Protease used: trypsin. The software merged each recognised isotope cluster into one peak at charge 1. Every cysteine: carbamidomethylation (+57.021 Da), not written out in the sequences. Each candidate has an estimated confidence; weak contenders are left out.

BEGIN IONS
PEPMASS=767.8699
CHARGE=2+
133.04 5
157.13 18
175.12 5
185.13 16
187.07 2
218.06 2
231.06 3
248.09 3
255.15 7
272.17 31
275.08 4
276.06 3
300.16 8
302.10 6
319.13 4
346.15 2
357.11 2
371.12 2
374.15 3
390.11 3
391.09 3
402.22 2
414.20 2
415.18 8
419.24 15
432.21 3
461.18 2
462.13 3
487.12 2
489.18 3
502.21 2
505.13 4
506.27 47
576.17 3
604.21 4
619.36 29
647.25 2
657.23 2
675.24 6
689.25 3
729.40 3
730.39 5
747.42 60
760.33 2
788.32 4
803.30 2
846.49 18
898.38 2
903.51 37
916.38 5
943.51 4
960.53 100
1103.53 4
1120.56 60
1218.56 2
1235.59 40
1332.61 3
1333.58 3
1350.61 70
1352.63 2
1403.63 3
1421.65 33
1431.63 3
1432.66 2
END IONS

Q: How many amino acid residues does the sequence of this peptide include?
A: Residue count: 14.

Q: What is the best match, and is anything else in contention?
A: IADDCGGVQISFPR 99%

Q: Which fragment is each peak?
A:
- 175.12: y1
- 272.17: y2
- 419.24: y3
- 506.27: y4
- 619.36: y5
- 747.42: y6
- 846.49: y7
- 903.51: y8
- 960.53: y9
- 1120.56: y10
- 1235.59: y11
- 1350.61: y12
- 1421.65: y13
- 185.13: b2
- 300.16: b3
- 415.18: b4
- 689.25: b7
- 788.32: b8
- 916.38: b9
- 255.15: y2-NH3
- 402.22: y3-NH3
- 729.40: y6-H2O
- 730.39: y6-NH3
- 943.51: y9-NH3
- 1103.53: y10-NH3
- 1218.56: y11-NH3
- 1332.61: y12-H2O
- 1333.58: y12-NH3
- 1403.63: y13-H2O
- 898.38: b9-H2O
- 157.13: a2
- 760.33: a8
- 187.07: int(AD)
- 218.06: int(CG)
- 231.06: int(DD)
- 275.08: int(CGG)
- 276.06: int(DC)
- 302.10: int(ADD)
- 374.15: int(CGGV)
- 390.11: int(DCGG)
- 391.09: int(DDC)
- 133.04: C(cam) immonium

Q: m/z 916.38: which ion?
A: m/z 916.38 is identified as b9, representing the first 9 residues (IADDCGGVQ), charge 1+.

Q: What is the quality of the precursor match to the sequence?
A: m/z calculated: 767.8696. Resulting error: +0.4 ppm.